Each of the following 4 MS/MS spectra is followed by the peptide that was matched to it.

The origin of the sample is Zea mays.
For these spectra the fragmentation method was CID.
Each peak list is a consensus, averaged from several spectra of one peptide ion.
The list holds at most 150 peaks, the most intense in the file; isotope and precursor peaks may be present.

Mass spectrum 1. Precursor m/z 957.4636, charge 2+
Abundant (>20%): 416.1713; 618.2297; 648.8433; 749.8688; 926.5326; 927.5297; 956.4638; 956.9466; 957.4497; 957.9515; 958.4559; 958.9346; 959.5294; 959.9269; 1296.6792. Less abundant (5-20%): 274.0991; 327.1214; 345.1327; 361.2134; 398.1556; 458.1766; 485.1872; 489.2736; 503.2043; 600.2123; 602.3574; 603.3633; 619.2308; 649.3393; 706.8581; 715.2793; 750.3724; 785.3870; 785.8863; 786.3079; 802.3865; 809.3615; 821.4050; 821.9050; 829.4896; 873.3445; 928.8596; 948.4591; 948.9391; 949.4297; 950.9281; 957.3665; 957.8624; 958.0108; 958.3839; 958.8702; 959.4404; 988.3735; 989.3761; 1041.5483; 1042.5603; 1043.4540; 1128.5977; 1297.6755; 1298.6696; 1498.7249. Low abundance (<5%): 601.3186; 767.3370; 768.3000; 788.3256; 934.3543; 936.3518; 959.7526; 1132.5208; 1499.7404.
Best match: DSAAASDPASDPNLLQSVR
ID confidence: 0.99
Also possible: none
Chemical formula: C78H128N24O32 | Calculated monoisotopic mass: 1912.9126 Da | Bonds covered: 13 of 18
Peak assignments: 361.2134: y3, 489.2736: y4, 602.3574: y5, 829.4896: y7, 926.5326: y8, 1041.5483: y9, 1128.5977: y10, 1296.6792: y12, 648.8433: y12^2+, 1498.7249: y14, 749.8688: y14^2+, 785.3870: y15^2+, 274.0991: b3, 345.1327: b4, 416.1713: b5, 503.2043: b6, 618.2297: b7, 715.2793: b8, 786.3079: b9, 873.3445: b10, 988.3735: b11, 327.1214: b4-H2O, 398.1556: b5-H2O, 485.1872: b6-H2O, 600.2123: b7-H2O, 768.3000: b9-H2O, 948.4591: prec-H2O^2+, 948.9391: prec-NH3^2+, 957.4497: prec^2+, 603.3633: y5 13C, 619.2308: b7 13C, 649.3393: y12^2+ 13C, 750.3724: y14^2+ 13C, 785.8863: y15^2+ 13C, 927.5297: y8 13C, 949.4297: prec-NH3^2+ 13C, 957.9515: prec^2+ 13C, 958.4559: prec^2+ 13C2, 989.3761: b11 13C, 1042.5603: y9 13C, 1297.6755: y12 13C, 1298.6696: y12 13C2, 1499.7404: y14 13C

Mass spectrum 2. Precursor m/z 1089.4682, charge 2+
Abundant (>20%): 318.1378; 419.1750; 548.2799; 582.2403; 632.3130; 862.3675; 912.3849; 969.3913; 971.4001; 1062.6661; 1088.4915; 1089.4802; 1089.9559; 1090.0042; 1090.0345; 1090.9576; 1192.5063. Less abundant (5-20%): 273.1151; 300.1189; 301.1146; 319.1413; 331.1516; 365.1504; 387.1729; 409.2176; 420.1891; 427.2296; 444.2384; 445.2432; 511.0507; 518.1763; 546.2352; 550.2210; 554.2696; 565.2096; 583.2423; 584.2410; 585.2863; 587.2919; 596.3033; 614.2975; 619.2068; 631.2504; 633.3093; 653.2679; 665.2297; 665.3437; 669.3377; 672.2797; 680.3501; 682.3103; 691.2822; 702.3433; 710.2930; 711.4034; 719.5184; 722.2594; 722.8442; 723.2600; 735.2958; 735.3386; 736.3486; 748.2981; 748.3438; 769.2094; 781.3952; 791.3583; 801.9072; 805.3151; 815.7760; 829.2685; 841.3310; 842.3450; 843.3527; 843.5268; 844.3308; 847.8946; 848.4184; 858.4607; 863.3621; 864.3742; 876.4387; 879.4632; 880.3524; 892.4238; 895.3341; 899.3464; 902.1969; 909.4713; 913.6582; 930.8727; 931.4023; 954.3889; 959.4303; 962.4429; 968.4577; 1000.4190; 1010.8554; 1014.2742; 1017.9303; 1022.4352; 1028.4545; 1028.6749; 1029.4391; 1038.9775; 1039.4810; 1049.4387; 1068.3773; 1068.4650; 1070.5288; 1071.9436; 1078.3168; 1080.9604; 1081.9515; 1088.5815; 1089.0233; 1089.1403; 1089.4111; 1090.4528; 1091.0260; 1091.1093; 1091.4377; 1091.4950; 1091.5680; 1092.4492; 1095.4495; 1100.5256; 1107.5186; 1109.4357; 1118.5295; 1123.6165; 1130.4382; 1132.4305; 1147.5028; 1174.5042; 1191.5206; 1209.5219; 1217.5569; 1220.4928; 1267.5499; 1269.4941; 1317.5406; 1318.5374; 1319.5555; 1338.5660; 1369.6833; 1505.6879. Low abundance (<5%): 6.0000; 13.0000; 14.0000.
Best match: ASATLTSDDPSYGAC[Carbamidomethyl]VYTGGGQ
ID confidence: 0.99
Also possible: none
Chemical formula: C90H136N24O37S | Calculated monoisotopic mass: 2176.9219 Da | Bonds covered: 12 of 21
Peak assignments: 318.1378: y4, 419.1750: y5, 582.2403: y6, 841.3310: y8, 912.3849: y9, 969.3913: y10, 1132.4305: y11, 331.1516: b4, 444.2384: b5, 632.3130: b7, 862.3675: b9, 959.4303: b10, 1209.5219: b12, 301.1146: y4-NH3, 565.2096: y6-NH3, 895.3341: y9-NH3, 614.2975: b7-H2O, 844.3308: b9-H2O, 1028.4545: b11-H2O, 1191.5206: b12-H2O, 1080.9604: prec-NH3^2+, 273.1151: int. TGGG, 300.1189: int. DPS, 583.2423: y6 13C, 633.3093: b7 13C, 842.3450: y8 13C, 843.3527: y8 13C2, 863.3621: b9 13C, 864.3742: b9 13C2

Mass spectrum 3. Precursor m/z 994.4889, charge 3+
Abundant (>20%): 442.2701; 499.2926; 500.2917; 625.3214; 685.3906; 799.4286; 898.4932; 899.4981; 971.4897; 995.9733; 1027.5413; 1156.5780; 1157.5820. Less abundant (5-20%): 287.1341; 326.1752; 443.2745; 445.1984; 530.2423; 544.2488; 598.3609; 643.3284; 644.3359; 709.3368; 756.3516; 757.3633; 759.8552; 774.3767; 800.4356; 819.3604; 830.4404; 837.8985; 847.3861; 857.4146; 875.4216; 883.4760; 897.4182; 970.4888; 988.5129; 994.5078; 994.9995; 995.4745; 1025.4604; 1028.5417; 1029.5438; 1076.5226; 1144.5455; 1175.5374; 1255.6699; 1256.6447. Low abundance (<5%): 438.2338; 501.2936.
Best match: AAASAGTIMTLSSW[Oxidation]STSSVEEVNSVGPGIR
ID confidence: 0.90
Also possible: none
Chemical formula: C125H205N35O47S | Calculated monoisotopic mass: 2980.4448 Da | Bonds covered: 14 of 29
Peak assignments: 442.2701: y4, 499.2926: y5, 598.3609: y6, 685.3906: y7, 799.4286: y8, 898.4932: y9, 1027.5413: y10, 1156.5780: y11, 1255.6699: y12, 530.2423: b7, 643.3284: b8, 774.3767: b9, 875.4216: b10, 988.5129: b11, 757.3633: y15-NH3^2+, 625.3214: b8-H2O, 756.3516: b9-H2O, 857.4146: b10-H2O, 970.4888: b11-H2O, 1144.5455: b13-H2O, 287.1341: int. ASAG, 443.2745: y4 13C, 500.2917: y5 13C, 501.2936: y5 13C2, 644.3359: b8 13C, 800.4356: y8 13C, 899.4981: y9 13C, 1028.5417: y10 13C, 1029.5438: y10 13C2, 1157.5820: y11 13C

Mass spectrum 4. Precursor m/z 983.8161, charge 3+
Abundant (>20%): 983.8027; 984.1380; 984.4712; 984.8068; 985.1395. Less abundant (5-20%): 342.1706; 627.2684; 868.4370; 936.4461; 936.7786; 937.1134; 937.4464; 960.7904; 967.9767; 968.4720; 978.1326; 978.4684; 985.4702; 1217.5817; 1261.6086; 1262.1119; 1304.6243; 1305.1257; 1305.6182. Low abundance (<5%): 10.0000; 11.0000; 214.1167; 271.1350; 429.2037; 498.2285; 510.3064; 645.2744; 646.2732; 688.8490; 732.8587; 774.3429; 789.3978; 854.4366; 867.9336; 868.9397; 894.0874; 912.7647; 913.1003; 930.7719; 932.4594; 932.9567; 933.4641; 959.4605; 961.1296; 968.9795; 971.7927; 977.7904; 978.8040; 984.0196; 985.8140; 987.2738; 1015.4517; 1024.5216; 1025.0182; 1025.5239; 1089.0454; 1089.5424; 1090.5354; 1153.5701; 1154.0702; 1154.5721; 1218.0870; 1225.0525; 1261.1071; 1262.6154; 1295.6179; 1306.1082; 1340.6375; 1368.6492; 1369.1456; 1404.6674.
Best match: AAAGASSEQELAEGTLSWLSHDLDHVVR
ID confidence: 0.90
Also possible: none
Chemical formula: C126H197N37O45 | Calculated monoisotopic mass: 2948.4264 Da | Bonds covered: 14 of 27
Peak assignments: 510.3064: y4, 688.8490: y11^2+, 867.9336: y15^2+, 932.4594: y16^2+, 967.9767: y17^2+, 1024.5216: y18^2+, 1089.0454: y19^2+, 1217.5817: y21^2+, 1261.1071: y22^2+, 1304.6243: y23^2+, 1368.6492: y25^2+, 912.7647: y25^3+, 936.4461: y26^3+, 214.1167: b3, 271.1350: b4, 342.1706: b5, 429.2037: b6, 645.2744: b8, 1015.4517: b11, 959.4605: y17-NH3^2+, 1295.6179: y23-H2O^2+, 498.2285: b7-H2O, 627.2684: b8-H2O, 977.7904: prec-H2O^3+, 978.1326: prec-NH3^3+, 983.8027: prec^3+, 646.2732: b8 13C, 868.4370: y15^2+ 13C, 868.9397: y15^2+ 13C2, 913.1003: y25^3+ 13C, 932.9567: y16^2+ 13C, 933.4641: y16^2+ 13C2, 936.7786: y26^3+ 13C, 937.1134: y26^3+ 13C2, 937.4464: y26^3+ 13C3, 968.4720: y17^2+ 13C, 968.9795: y17^2+ 13C2, 978.4684: prec-NH3^3+ 13C, 978.8040: prec-NH3^3+ 13C2, 984.1380: prec^3+ 13C, 984.4712: prec^3+ 13C2, 984.8068: prec^3+ 13C3, 1025.0182: y18^2+ 13C, 1025.5239: y18^2+ 13C2, 1089.5424: y19^2+ 13C, 1218.0870: y21^2+ 13C, 1261.6086: y22^2+ 13C, 1262.1119: y22^2+ 13C2, 1262.6154: y22^2+ 13C3, 1305.1257: y23^2+ 13C, 1305.6182: y23^2+ 13C2, 1306.1082: y23^2+ 13C3, 1369.1456: y25^2+ 13C